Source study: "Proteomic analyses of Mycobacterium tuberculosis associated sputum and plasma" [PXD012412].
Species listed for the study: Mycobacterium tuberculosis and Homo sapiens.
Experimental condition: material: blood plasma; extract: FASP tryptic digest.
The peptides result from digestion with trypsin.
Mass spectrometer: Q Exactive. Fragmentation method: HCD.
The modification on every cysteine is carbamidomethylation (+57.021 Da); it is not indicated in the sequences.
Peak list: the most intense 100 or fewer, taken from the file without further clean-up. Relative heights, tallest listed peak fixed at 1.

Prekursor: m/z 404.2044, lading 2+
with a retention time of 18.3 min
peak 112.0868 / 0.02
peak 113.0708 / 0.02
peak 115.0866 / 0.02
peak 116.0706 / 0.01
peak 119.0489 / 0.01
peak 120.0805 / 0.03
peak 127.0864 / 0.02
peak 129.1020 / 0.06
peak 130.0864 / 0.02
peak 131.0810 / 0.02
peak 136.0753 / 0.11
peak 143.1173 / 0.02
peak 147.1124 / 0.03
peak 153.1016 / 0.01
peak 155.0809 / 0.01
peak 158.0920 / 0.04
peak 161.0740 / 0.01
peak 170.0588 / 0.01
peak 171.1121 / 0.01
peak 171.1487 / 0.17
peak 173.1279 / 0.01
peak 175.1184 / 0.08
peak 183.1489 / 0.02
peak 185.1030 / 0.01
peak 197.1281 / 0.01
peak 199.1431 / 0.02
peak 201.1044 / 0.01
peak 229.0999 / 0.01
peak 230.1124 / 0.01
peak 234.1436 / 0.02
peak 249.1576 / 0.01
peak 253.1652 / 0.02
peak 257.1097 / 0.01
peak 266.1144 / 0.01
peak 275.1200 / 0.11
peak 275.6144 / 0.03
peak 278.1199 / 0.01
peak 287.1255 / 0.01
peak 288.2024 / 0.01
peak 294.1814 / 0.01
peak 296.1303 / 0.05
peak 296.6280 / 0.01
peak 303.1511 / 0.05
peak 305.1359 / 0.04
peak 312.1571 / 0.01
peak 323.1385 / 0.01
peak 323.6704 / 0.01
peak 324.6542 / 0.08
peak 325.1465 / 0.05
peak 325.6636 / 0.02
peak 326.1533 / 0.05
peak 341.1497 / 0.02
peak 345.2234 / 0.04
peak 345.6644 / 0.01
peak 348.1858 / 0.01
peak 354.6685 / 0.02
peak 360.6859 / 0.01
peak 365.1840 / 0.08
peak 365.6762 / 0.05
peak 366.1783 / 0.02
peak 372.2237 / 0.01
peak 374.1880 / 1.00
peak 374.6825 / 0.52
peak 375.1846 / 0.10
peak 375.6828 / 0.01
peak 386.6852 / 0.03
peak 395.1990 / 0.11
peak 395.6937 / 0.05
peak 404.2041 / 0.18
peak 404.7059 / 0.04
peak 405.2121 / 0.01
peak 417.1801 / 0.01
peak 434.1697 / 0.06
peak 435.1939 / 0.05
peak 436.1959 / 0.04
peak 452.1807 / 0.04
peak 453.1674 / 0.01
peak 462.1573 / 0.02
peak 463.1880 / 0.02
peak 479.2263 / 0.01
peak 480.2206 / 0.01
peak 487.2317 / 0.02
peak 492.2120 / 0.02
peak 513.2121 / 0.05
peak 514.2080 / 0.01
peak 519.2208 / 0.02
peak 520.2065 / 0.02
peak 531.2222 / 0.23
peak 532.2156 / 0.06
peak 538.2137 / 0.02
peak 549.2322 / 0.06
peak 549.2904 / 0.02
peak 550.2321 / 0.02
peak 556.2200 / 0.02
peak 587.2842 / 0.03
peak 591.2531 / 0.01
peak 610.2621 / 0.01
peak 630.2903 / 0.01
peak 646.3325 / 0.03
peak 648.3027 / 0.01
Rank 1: VVPEGIR and a calcium ion in place of two protons (+37.947 Da), position not fixed by the fragments - tentative, 45%
Precursor neutral mass: 806.394 Da
Fragment annotation: 175.1184 y1, 288.2024 y2, 345.2234 y3, 305.1359 y5++, 354.6685 y6++, 199.1431 b2, 463.1880 b4, 520.2065 b5, 158.0920 y1-NH3, 591.2531 y5-H2O, 296.1303 y5-H2O++, 345.6644 y6-H2O++, 171.1487 a2, 492.2120 a5, 395.1990 prec-H2O++, 395.6937 prec-NH3++, 404.2041 prec++, 112.0868 imm R-NH3, 404.7059 prec++ iso1